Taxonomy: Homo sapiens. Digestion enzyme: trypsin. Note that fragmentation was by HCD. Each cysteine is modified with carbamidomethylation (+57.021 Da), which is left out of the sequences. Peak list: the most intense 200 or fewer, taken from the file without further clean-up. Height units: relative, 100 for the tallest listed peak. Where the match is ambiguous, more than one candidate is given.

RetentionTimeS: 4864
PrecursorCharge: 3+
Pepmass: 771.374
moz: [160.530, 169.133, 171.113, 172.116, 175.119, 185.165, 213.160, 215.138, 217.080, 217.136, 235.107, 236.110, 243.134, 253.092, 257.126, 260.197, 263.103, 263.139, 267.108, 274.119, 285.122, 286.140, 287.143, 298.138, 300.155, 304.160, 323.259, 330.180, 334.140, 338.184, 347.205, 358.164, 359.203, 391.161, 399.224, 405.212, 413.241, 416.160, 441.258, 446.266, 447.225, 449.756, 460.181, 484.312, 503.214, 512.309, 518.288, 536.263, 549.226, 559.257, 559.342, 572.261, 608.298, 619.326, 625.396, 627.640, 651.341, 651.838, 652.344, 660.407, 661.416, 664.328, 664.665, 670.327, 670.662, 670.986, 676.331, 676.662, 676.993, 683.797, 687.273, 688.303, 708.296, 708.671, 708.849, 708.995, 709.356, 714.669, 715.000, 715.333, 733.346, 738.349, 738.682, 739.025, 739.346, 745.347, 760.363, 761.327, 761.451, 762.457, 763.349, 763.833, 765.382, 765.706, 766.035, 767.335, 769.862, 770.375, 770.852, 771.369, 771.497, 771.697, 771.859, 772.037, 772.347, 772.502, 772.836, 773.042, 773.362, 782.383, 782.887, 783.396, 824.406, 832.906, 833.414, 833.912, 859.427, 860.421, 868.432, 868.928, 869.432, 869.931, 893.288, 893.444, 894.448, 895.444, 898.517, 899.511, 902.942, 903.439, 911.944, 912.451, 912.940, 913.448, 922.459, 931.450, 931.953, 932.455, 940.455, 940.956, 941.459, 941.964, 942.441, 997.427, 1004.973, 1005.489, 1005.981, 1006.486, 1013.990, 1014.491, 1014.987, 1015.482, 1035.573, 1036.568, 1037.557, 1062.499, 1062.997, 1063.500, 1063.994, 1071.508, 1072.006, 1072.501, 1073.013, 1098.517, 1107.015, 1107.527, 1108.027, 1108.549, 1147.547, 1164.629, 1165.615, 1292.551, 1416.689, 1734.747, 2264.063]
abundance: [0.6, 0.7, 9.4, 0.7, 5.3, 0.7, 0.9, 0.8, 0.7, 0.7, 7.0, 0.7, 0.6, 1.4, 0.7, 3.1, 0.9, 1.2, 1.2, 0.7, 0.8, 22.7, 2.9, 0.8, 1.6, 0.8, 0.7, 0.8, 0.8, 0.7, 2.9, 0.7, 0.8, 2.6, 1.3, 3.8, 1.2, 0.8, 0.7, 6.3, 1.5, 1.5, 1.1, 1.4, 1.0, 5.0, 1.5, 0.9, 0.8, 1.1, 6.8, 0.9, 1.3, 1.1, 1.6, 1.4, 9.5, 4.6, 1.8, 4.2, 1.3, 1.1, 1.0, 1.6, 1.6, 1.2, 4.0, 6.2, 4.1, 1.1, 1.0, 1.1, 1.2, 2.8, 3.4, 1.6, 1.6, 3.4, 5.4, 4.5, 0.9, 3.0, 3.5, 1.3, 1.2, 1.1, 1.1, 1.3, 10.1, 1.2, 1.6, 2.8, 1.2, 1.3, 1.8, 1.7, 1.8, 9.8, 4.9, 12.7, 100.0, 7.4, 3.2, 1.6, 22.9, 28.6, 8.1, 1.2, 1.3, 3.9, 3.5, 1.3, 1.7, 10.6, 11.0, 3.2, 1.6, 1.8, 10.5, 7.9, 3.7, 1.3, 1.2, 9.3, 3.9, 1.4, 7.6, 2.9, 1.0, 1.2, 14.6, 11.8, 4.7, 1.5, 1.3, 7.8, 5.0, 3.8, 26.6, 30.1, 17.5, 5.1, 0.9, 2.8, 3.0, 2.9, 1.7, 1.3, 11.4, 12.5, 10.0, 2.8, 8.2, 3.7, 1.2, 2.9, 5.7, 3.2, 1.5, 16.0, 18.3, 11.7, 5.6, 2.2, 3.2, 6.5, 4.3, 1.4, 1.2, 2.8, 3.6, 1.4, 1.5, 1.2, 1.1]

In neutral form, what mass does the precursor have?
Neutral mass = 3 × (m/z − 1.00728) = 2311.100 Da.

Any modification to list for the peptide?
Nope.

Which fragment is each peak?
[(175.119, "y1"), (347.205, "y3"), (446.266, "y4"), (660.407, "y6"), (761.451, "y7"), (898.517, "y8"), (449.756, "y8²⁺"), (1035.573, "y9"), (518.288, "y9²⁺"), (1164.629, "y10"), (651.341, "y11²⁺"), (1416.689, "y12"), (708.849, "y12²⁺"), (782.383, "y13²⁺"), (832.906, "y14²⁺"), (868.432, "y15²⁺"), (911.944, "y16²⁺"), (940.455, "y17²⁺"), (1013.990, "y18²⁺"), (676.331, "y18³⁺"), (1071.508, "y19²⁺"), (714.669, "y19³⁺"), (1107.015, "y20²⁺"), (738.349, "y20³⁺"), (171.113, "b2"), (286.140, "b3"), (330.180, "y3-NH3"), (824.406, "y14-NH3²⁺"), (859.427, "y15-H2O²⁺"), (902.942, "y16-H2O²⁺"), (931.450, "y17-H2O²⁺"), (1004.973, "y18-H2O²⁺"), (1005.489, "y18-NH3²⁺"), (1062.499, "y19-H2O²⁺"), (1062.997, "y19-NH3²⁺"), (1098.517, "y20-NH3²⁺"), (559.257, "b6-H2O"), (767.335, "b14-H2O²⁺"), (765.382, "prec-H2O³⁺"), (765.706, "prec-NH3³⁺"), (771.369, "prec³⁺"), (185.165, "IV-CO internal"), (213.160, "IV internal"), (215.138, "TI internal"), (235.107, "DF-CO internal"), (253.092, "DH internal"), (263.103, "DF internal"), (267.108, "HE internal"), (334.140, "ADF internal"), (391.161, "ADFG internal"), (172.116, "b2 iso1"), (236.110, "DF-CO internal iso1"), (287.143, "b3 iso1"), (651.838, "y11²⁺ iso1"), (652.344, "y11²⁺ iso2"), (661.416, "y6 iso1"), (676.662, "y18³⁺ iso1"), (676.993, "y18³⁺ iso2"), (709.356, "y12²⁺ iso1"), (715.000, "y19³⁺ iso1"), (715.333, "y19³⁺ iso2"), (738.682, "y20³⁺ iso1"), (762.457, "y7 iso1"), (766.035, "prec-NH3³⁺ iso1"), (771.697, "prec³⁺ iso1"), (772.037, "prec³⁺ iso2"), (782.887, "y13²⁺ iso1"), (783.396, "y13²⁺ iso2"), (833.414, "y14²⁺ iso1"), (833.912, "y14²⁺ iso2"), (868.928, "y15²⁺ iso1"), (869.432, "y15²⁺ iso2"), (869.931, "y15²⁺ iso3"), (903.439, "y16-H2O²⁺ iso1"), (912.451, "y16²⁺ iso1"), (931.953, "y17-H2O²⁺ iso1"), (932.455, "y17-H2O²⁺ iso2"), (940.956, "y17²⁺ iso1"), (941.459, "y17²⁺ iso2"), (941.964, "y17²⁺ iso3"), (1014.491, "y18²⁺ iso1"), (1014.987, "y18²⁺ iso2"), (1015.482, "y18²⁺ iso3"), (1036.568, "y9 iso1"), (1063.500, "y19-NH3²⁺ iso1"), (1063.994, "y19-NH3²⁺ iso2"), (1072.006, "y19²⁺ iso1"), (1072.501, "y19²⁺ iso2")]

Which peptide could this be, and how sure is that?
VADFGSATFDHEHHTTIVATR (very high)